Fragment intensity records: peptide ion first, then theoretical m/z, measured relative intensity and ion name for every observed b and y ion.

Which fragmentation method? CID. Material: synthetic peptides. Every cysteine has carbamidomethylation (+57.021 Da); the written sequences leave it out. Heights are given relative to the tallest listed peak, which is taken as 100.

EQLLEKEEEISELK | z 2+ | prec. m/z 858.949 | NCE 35
peak 1104.5782 / 100 [y9]
peak 1233.6208 / 87 [y10]
peak 976.4833 / 74 [y8]
peak 730.3981 / 62 [y12^2+]
peak 1346.7050 / 48 [y11]
peak 476.2715 / 33 [y4]
peak 794.4274 / 32 [y13^2+]
peak 785.8960 / 31 [b13^2+]
peak 589.3555 / 30 [y5]
peak 847.4407 / 27 [y7]
peak 1457.7006 / 25 [b12]
peak 718.3981 / 24 [y6]
peak 1459.7891 / 20 [y12]
peak 371.1925 / 19 [b3]
peak 1128.5419 / 18 [b9]
peak 1241.6260 / 17 [b10]
peak 673.8561 / 15 [y11^2+]
peak 1570.7847 / 14 [b13]
peak 613.3192 / 14 [b5]
peak 999.4993 / 13 [b8]
peak 260.1969 / 12 [y2]
peak 1328.6580 / 7 [b11]
peak 729.3539 / 6 [b12^2+]
peak 484.2766 / 6 [b4]
peak 870.4567 / 5 [b7]
peak 552.7928 / 4 [y9^2+]
peak 258.1085 / 4 [b2]
peak 389.2395 / 4 [y3]
peak 741.4141 / 4 [b6]
peak 664.8326 / 3 [b11^2+]
peak 617.3141 / 3 [y10^2+]
peak 500.2533 / 2 [b8^2+]
peak 1587.8475 / 1 [y13]
peak 424.2240 / 1 [y7^2+]

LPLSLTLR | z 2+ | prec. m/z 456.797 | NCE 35
peak 400.2554 / 100 [y7^2+]
peak 589.3668 / 35 [y5]
peak 702.4509 / 30 [y6]
peak 502.3347 / 16 [y4]
peak 389.2507 / 14 [y3]
peak 211.1441 / 11 [b2]
peak 799.5036 / 10 [y7]
peak 411.2602 / 6 [b4]
peak 324.2282 / 4 [b3]
peak 524.3442 / 3 [b5]
peak 351.7291 / 3 [y6^2+]
peak 175.1190 / 1 [y1]
peak 288.2030 / 1 [y2]
peak 738.4760 / 1 [b7]
peak 625.3920 / 1 [b6]
peak 251.6710 / 1 [y4^2+]

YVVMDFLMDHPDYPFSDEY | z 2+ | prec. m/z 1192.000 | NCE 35
peak 757.3039 / 100 [y6]
peak 1628.6573 / 97 [y13]
peak 1626.6967 / 91 [b13]
peak 758.2903 / 64 [y12^2+]
peak 1515.5732 / 24 [y12]
peak 920.3672 / 21 [y7]
peak 1384.5328 / 16 [y11]
peak 1132.4469 / 16 [y9]
peak 1251.5537 / 16 [b10]
peak 1463.6334 / 15 [b12]
peak 868.4274 / 14 [b7]
peak 1114.4948 / 12 [b9]
peak 1870.8179 / 12 [b15]
peak 1269.5059 / 11 [y10]
peak 513.1827 / 8 [y4]
peak 755.3433 / 6 [b6]
peak 999.4678 / 6 [b8]
peak 608.2748 / 6 [b5]
peak 1011.4002 / 5 [y16^2+]
peak 1775.7257 / 5 [y14]
peak 979.4286 / 5 [b16^2+]
peak 1060.9344 / 5 [y17^2+]
peak 1890.7527 / 4 [y15]
peak 493.2479 / 3 [b4]
peak 814.8323 / 3 [y13^2+]
peak 426.1507 / 3 [y3]
peak 362.2074 / 2 [b3]
peak 1110.4686 / 2 [y18^2+]
peak 813.8520 / 2 [b13^2+]
peak 1957.8500 / 2 [b16]
peak 888.3665 / 2 [y14^2+]
peak 1723.7495 / 1 [b14]
peak 945.8800 / 1 [y15^2+]
peak 862.3784 / 1 [b14^2+]
peak 660.2512 / 1 [y5]
peak 1348.6064 / 1 [b11]
peak 635.2566 / 1 [y10^2+]
peak 692.7700 / 1 [y11^2+]
peak 626.2805 / 1 [b10^2+]

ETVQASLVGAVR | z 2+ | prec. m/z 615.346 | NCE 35
peak 402.2459 / 100 [y4]
peak 701.4304 / 78 [y7]
peak 501.3144 / 71 [y5]
peak 772.4676 / 60 [y8]
peak 900.5261 / 27 [y9]
peak 500.3009 / 17 [y10^2+]
peak 345.2245 / 16 [y3]
peak 828.4462 / 16 [b8]
peak 274.1874 / 14 [y2]
peak 450.7667 / 11 [y9^2+]
peak 529.2617 / 11 [b5]
peak 729.3777 / 8 [b7]
peak 458.2245 / 7 [b4]
peak 999.5945 / 5 [y10]
peak 1055.5731 / 5 [b11]
peak 885.4677 / 5 [b9]
peak 956.5048 / 4 [b10]
peak 330.1660 / 3 [b3]
peak 175.1190 / 3 [y1]
peak 231.0975 / 2 [b2]
peak 550.8248 / 1 [y11^2+]
peak 351.2189 / 1 [y7^2+]
peak 1100.6422 / 1 [y11]
peak 614.3984 / 1 [y6]
peak 616.2937 / 1 [b6]
peak 307.7029 / 1 [y6^2+]

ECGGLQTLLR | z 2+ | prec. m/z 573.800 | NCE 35
peak 502.3347 / 100 [y4]
peak 630.3933 / 98 [y5]
peak 288.2030 / 52 [y2]
peak 857.5203 / 49 [y8]
peak 401.2871 / 37 [y3]
peak 175.1190 / 18 [y1]
peak 743.4774 / 17 [y6]
peak 800.4988 / 14 [y7]
peak 517.2075 / 7 [b5]
peak 290.0805 / 7 [b2]
peak 509.2791 / 6 [y9^2+]
peak 645.2661 / 6 [b6]
peak 429.2638 / 6 [y8^2+]
peak 859.3978 / 4 [b8]
peak 972.4819 / 4 [b9]
peak 746.3138 / 4 [b7]
peak 372.2423 / 2 [y6^2+]
peak 347.1020 / 2 [b3]
peak 404.1234 / 1 [b4]
peak 400.7531 / 1 [y7^2+]
peak 315.7003 / 1 [y5^2+]
peak 1017.5510 / 1 [y9]

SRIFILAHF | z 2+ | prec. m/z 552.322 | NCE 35
peak 469.7822 / 100 [b8^2+]
peak 801.4981 / 96 [b7]
peak 303.1452 / 24 [y2]
peak 730.4610 / 21 [b6]
peak 938.5571 / 10 [b8]
peak 487.2664 / 10 [y4]
peak 374.1823 / 9 [y3]
peak 374.2130 / 9 [y6^2+]
peak 617.3770 / 9 [b5]
peak 166.0863 / 8 [y1]
peak 401.2527 / 5 [b7^2+]
peak 504.2929 / 5 [b4]
peak 747.4188 / 4 [y6]
peak 600.3504 / 3 [y5]
peak 860.5029 / 2 [y7]
peak 244.1368 / 2 [y4^2+]
peak 244.1404 / 2 [b2]
peak 365.7342 / 1 [b6^2+]
peak 357.2245 / 1 [b3]
peak 309.1921 / 1 [b5^2+]
peak 430.7551 / 1 [y7^2+]
peak 300.6788 / 1 [y5^2+]

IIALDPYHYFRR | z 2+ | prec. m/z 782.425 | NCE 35
peak 1038.5269 / 100 [y7]
peak 1389.7313 / 52 [b11]
peak 641.3518 / 42 [y4]
peak 471.2407 / 37 [y6^2+]
peak 526.3235 / 34 [b5]
peak 669.3411 / 34 [y10^2+]
peak 577.2805 / 24 [y8^2+]
peak 298.2125 / 23 [b3]
peak 478.2885 / 18 [y3]
peak 623.3763 / 16 [b6]
peak 633.8226 / 15 [y9^2+]
peak 462.2529 / 14 [b8^2+]
peak 923.4985 / 13 [b8]
peak 725.8831 / 12 [y11^2+]
peak 1153.5537 / 10 [y8]
peak 227.1754 / 10 [b2]
peak 1086.5619 / 8 [b9]
peak 941.4741 / 7 [y6]
peak 695.3693 / 5 [b11^2+]
peak 1233.6302 / 5 [b10]
peak 331.2201 / 5 [y2]
peak 411.2966 / 5 [b4]
peak 786.4396 / 4 [b7]
peak 617.3188 / 3 [b10^2+]
peak 1337.6749 / 3 [y10]
peak 1266.6378 / 2 [y9]

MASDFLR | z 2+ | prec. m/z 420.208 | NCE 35
peak 637.3304 / 100 [y5]
peak 708.3675 / 35 [y6]
peak 203.0849 / 27 [b2]
peak 175.1190 / 23 [y1]
peak 550.2984 / 7 [y4]
peak 435.2714 / 6 [y3]
peak 290.1169 / 4 [b3]
peak 405.1439 / 3 [b4]
peak 288.2030 / 2 [y2]
peak 665.2963 / 2 [b6]
peak 552.2123 / 1 [b5]
peak 319.1689 / 1 [y5^2+]
peak 354.6874 / 1 [y6^2+]